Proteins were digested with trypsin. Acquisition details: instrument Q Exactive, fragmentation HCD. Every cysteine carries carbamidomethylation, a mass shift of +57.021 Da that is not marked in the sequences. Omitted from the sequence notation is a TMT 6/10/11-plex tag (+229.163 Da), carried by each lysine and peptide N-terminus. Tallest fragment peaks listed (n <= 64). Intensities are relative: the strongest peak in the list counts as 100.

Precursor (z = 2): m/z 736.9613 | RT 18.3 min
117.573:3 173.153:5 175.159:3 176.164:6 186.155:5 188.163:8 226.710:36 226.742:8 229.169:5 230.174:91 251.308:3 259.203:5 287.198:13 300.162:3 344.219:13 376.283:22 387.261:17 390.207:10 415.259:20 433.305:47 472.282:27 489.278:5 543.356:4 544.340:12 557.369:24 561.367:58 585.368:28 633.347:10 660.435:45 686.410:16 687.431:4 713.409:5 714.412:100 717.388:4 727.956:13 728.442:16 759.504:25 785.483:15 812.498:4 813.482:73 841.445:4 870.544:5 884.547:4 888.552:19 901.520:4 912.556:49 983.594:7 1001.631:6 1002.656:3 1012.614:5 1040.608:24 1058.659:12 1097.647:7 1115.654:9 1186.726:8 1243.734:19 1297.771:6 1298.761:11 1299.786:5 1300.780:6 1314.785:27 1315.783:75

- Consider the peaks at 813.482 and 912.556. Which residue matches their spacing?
  With a residue mass of 99.068, valine (V) matches the gap of 99.074.

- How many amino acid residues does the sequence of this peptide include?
  A total of 11 residues.

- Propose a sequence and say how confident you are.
  GGAGLEVVQGK (prob. 0.99)

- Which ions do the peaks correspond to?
  714.412,b_6
230.174,intact tag
813.482,b_7
561.367,y_3
912.556,b_8
433.305,y_2
660.435,y_4
585.368,b_5
472.282,b_4
759.504,y_5
557.369,a_5
1040.608,b_9
376.283,y_1
415.259,b_3
888.552,y_6
387.261,a_3
686.410,a_6
728.442,precursor-NH3 2+
785.483,a_7
287.198,b_1
727.956,precursor-H2O 2+
344.219,b_2
1058.659,y_8
544.340,y_3-NH3
1186.726,y_10
1097.647,b_10
1001.631,y_7
1012.614,a_9
870.544,y_6-H2O
259.203,a_1
543.356,y_3-H2O
884.547,a_8
300.162,int GLE

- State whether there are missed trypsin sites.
  None present.

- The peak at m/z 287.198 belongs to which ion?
  It is b_1 at m/z 287.198: the first residue (G), charge 1+.

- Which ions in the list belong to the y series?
  y1, y2, y3, y4, y5, y6, y7, y8 and y10.

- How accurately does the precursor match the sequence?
  Against the calculated m/z of 736.9455, the error is +21.5 ppm.